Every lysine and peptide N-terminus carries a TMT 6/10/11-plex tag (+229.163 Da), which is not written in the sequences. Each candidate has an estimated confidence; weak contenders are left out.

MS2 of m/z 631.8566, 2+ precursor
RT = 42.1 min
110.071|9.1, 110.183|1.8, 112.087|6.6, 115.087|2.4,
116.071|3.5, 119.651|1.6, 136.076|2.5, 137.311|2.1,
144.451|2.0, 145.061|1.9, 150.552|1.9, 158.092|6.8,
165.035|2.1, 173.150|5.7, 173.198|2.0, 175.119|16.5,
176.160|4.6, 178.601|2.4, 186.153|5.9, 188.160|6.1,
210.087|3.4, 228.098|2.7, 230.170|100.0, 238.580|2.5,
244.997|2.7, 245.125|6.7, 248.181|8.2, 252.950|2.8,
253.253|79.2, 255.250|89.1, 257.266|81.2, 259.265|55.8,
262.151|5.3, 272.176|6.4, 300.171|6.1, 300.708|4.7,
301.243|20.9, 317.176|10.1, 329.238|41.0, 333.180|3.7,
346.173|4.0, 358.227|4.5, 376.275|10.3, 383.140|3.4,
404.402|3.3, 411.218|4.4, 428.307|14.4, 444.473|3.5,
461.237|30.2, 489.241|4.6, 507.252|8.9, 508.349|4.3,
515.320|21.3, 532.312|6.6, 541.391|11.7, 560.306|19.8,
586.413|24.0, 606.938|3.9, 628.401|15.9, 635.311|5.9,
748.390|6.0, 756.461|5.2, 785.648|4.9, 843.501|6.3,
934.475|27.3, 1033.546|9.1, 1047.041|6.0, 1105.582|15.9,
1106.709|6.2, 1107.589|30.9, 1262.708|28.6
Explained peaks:
* 175.119 = y1 +R
* 262.151 = y2 +S
* 507.252 = y5 +SGT
* 635.311 = y6 +Q
* 748.390 = y7 +L
* 934.475 = y8 +W
* 329.238 = b1 +V
* 515.320 = b2 +W
* 628.401 = b3 +L
* 756.461 = b4 +Q
* 843.501 = b5 +S
* 158.092 = y1-17
* 245.125 = y2-17
* 346.173 = y3-17
* 489.241 = y5-18
* 301.243 = a1
* 1262.708 = precursor
* 112.087 = imm R-17
* 230.170 = cleaved tag
Best hit: VWLQSGTSR - 0.99
Calculated monoisotopic mass: 1261.6982 Da
Precursor mass error: +0.4 ppm
Share of listed intensity explained: 35%
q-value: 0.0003
Species: Pisum sativum
Neutral mass: 1261.699 Da
Order not fixed by the main ion series: G6-T7

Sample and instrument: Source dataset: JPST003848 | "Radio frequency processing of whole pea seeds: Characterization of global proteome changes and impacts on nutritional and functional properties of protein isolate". Taxonomy: Lathyrus oleraceus subsp. oleraceus. Peptides were generated by digestion with trypsin. MS/MS acquired on Q Exactive.